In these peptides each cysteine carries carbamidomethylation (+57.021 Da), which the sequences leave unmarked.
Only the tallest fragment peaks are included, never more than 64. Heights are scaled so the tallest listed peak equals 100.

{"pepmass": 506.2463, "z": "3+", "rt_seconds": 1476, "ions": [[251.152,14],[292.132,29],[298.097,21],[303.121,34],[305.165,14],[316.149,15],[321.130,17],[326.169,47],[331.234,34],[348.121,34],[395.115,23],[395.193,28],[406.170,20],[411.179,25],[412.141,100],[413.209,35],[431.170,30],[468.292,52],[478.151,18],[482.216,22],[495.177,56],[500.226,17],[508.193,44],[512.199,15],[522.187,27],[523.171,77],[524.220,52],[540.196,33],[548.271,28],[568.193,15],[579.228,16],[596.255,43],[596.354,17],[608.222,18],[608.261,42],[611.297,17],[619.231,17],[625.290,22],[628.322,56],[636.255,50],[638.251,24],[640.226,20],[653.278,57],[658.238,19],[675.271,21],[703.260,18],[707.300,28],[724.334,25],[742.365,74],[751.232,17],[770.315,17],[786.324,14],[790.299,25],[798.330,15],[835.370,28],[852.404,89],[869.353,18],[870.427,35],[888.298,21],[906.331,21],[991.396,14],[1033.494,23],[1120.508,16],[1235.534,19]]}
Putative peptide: APIDSYQNCHLAK
How sure: 99%
Formula: C65H101N19O21S
Error: +2.0 ppm
Share of listed intensity explained: 17%
Bond coverage: 8 of 12
Neutral mass: 1515.717 Da
Annotated peaks: {"331.234": "y3", "468.292": "y4", "611.297": "y5-NH3", "628.322": "y5", "742.365": "y6", "870.427": "y7", "1033.494": "y8", "1120.508": "y9", "1235.534": "y10"}

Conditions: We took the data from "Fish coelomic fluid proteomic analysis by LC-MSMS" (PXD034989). Whole fluids stacked on NuPAGE gel and in-gel trypsin digested; HPLC fractions digested in solution. nanoLC on Aurora C18 column with 120 min (fluids) or 40 min (fractions) gradient, timsTOF Pro PASEF DDA. The proteins were cleaved with trypsin. MS/MS acquired on timsTOF Pro.